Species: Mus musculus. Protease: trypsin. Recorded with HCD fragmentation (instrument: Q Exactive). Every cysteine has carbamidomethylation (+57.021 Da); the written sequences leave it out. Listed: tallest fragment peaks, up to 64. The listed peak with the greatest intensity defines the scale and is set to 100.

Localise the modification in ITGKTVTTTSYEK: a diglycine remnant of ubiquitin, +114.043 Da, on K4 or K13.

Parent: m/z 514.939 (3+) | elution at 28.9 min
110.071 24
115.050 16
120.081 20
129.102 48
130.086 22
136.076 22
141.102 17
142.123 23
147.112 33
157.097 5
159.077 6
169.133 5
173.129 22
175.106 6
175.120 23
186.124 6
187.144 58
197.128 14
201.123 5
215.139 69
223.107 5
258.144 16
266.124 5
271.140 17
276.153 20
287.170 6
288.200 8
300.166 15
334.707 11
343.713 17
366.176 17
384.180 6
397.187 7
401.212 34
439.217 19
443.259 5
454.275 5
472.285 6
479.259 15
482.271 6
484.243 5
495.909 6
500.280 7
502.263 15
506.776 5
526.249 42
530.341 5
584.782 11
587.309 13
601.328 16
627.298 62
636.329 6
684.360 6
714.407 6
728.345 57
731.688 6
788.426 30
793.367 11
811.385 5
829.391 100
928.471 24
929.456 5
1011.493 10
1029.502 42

For y5 at 627.298, y6 at 728.345 and y7 at 829.391, K4 gives a match and placement on K13 gives none. K4 carries the modification: ITGK(gg)TVTTTSYEK.

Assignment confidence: secure, 99%
Fragment annotation: y1-H2O (129.102); y1-NH3 (130.086); Imm-Y (136.076); y1 (147.112); TG internal (159.077); TV-CO internal (173.129); a2 (187.144); b2-H2O (197.128); TV internal (201.123); b2 (215.139); y2-H2O (258.144); y2 (276.153); GK(gg) internal (300.166); TGK(gg) internal (401.212); y3 (439.217); K(gg)TV internal (443.259); b9-H2O++ (500.280); TGK(gg)T internal (502.263); y4 (526.249); y5 (627.298); y10++ (636.329); b6 (714.407); y6 (728.345); y7-H2O (811.385); y7 (829.391); y9-H2O (1011.493); y9 (1029.502)